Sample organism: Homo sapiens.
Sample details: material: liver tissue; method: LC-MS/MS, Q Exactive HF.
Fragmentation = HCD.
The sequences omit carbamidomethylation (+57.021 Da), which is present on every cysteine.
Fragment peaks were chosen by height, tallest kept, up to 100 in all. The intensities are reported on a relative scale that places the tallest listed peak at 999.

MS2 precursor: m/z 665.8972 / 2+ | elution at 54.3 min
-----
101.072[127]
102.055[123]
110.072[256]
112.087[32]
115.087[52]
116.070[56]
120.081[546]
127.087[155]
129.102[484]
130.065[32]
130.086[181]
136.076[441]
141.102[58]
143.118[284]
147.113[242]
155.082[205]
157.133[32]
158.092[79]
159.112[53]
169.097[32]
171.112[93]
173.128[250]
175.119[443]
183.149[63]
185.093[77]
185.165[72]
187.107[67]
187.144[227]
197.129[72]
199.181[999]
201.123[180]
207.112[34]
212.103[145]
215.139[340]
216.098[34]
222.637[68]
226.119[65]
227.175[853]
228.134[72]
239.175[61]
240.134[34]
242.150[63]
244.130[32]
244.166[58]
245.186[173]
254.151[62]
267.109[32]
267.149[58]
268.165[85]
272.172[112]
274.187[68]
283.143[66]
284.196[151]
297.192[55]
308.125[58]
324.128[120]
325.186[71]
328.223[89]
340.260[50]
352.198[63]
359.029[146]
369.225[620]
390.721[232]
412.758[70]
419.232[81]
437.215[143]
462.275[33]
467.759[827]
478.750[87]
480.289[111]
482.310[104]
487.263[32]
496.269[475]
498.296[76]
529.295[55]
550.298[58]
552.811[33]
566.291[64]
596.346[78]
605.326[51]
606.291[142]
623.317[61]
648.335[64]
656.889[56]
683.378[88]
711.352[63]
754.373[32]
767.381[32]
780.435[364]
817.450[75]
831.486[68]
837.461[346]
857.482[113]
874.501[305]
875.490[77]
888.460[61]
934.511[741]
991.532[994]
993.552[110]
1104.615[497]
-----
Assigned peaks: 175.119 [y1+ +R]; 272.172 [y2+ +P]; 369.225 [y3+ +P]; 482.310 [y4+ +L]; 596.346 [y5+ +N]; 683.378 [y6+ +S]; 780.435 [y7+ +P]; 390.721 [y7++]; 837.461 [y8+ +G]; 419.232 [y8++]; 934.511 [y9+ +P]; 467.759 [y9++]; 991.532 [y10+ +G]; 496.269 [y10++]; 1104.615 [y11+ +L]; 552.811 [y11++]; 227.175 [b2+ +LL]; 340.260 [b3+ +L]; 158.092 [y1-NH3+]; 352.198 [y3-NH3+]; 487.263 [y10-H2O++]; 199.181 [a2+]; 656.889 [p-H2O++]; 127.087 [GP-CO internal]; 143.118 [LG-CO internal]; 155.082 [GP internal]; 171.112 [LG internal]; 185.093 [PS internal]; 212.103 [GPG internal]; 228.134 [NL internal]; 268.165 [LGP internal]; 284.196 [LLG internal]; 325.186 [NLP internal]; 566.291 [PGPSNL internal]; 112.087 [R-NH3 immonium]
First choice: LLLGPGPSNLPPR (confidence 99%)
Theoretical neutral mass: 1329.7769 Da | Error: +2.2 ppm | Intensity explained: 57% | Neutral mass: 1329.780 Da